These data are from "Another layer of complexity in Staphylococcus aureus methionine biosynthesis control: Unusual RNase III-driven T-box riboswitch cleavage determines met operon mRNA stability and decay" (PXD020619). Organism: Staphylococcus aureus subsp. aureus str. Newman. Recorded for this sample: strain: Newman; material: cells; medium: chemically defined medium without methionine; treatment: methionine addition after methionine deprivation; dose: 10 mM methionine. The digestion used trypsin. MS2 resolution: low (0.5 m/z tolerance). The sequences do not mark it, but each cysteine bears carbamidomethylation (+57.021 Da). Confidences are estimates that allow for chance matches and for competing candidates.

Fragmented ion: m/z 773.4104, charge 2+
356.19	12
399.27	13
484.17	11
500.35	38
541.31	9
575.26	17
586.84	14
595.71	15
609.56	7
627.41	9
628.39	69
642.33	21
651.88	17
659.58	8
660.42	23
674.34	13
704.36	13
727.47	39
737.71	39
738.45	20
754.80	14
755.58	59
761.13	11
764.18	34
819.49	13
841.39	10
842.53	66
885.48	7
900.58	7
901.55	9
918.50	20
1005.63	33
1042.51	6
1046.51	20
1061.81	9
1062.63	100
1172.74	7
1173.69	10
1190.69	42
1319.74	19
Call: LLEQGYDVQTTIR[Label:13C(6)15N(4)]
Probability correct: 0.99
Could also be: none
Elemental formula: C61[13C]6H110N14[15N]4O23
Calculated mass: 1544.8074 Da
Share of listed intensity explained: 69%
Protein: Oxidoreductase family protein (NWMN_0321, A0A0H3K658)
Position in protein: 22-34
Organism: Staphylococcus aureus
Residues the ladder does not order: T11-R13
Annotation:
- y3, 399.27
- y4, 500.35
- y5, 628.39
- y6, 727.47
- y7, 842.53
- y8, 1005.63
- y9, 1062.63
- y10, 1190.69
- y10^2, 595.71
- y11, 1319.74
- y11^2, 660.42
- b3, 356.19
- b5, 541.31
- b6, 704.36
- b7, 819.49
- b8, 918.50
- b9, 1046.51
- y10-H2O, 1172.74
- y10-NH3, 1173.69
- y10-H2O^2, 586.84
- b8-H2O, 900.58
- b8-NH3, 901.55
- parent-H2O^2, 764.18